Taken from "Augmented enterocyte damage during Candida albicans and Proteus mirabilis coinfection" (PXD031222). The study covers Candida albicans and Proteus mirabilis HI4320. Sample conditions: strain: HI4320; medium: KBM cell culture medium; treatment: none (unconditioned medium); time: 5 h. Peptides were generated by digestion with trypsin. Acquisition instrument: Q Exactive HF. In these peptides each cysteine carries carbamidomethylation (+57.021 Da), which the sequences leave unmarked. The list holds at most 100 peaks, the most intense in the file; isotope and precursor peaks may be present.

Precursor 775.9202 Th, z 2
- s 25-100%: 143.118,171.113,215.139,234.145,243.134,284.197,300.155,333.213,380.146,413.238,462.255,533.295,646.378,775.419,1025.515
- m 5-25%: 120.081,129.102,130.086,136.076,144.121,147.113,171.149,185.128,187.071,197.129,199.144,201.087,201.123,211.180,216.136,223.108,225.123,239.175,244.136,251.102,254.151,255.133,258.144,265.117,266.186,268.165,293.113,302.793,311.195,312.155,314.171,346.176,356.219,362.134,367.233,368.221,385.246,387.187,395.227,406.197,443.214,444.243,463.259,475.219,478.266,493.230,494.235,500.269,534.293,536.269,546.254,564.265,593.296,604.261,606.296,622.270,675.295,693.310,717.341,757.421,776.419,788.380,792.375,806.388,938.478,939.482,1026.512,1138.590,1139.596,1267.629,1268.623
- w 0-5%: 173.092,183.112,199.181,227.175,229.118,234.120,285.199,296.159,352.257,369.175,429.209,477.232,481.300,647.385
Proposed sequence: GILELSYELAEVSK
Conf.: secure, 99%
Mods: none
Error: +1.2 ppm
Bonds covered: 11 of 13
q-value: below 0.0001
From protein: Acetyltransferase component of pyruvate dehydrogenase complex (aceF, B4F0Y7)
Protein positions: 509-522
Species: Proteus mirabilis
Order taken from the database: G1-I2, Y7-E8
Ions assigned: 147.113 y1, 234.145 y2, 333.213 y3, 462.255 y4, 533.295 y5, 646.378 y6, 938.478 y8, 1025.515 y9, 1138.590 y10, 1267.629 y11, 171.113 b2, 284.197 b3, 413.238 b4, 129.102 y1-H2O, 130.086 y1-NH3, 216.136 y2-H2O, 444.243 y4-H2O, 266.186 b3-H2O, 395.227 b4-H2O, 143.118 a2, 385.246 a4, 173.092 int(AE-CO), 183.112 int(LS-H2O), 185.128 int(LA), 199.181 int(IL-CO), 201.087 int(AE), 201.123 int(LS), 215.139 int(LE-CO), 223.108 int(SY-CO), 225.123 int(LE-H2O), 227.175 int(IL), 229.118 int(EV), 243.134 int(LE), 251.102 int(SY), 265.117 int(YE-CO), 293.113 int(YE), 296.159 int(ELA-H2O), 300.155 int(AEV), 314.171 int(ELA), 356.219 int(ILE), 362.134 int(SYE-H2O), 380.146 int(SYE), 387.187 int(AEVS), 406.197 int(YEL), 443.214 int(ELAE), 477.232 int(YELA), 493.230 int(ELSY), 136.076 Imm-Y, 144.121 a2 13C, 244.136 int(LE) 13C, 285.199 b3 13C, 463.259 y4 13C, 494.235 int(ELSY) 13C, 534.293 y5 13C, 647.385 y6 13C, 939.482 y8 13C, 1026.512 y9 13C, 1139.596 y10 13C, 1268.623 y11 13C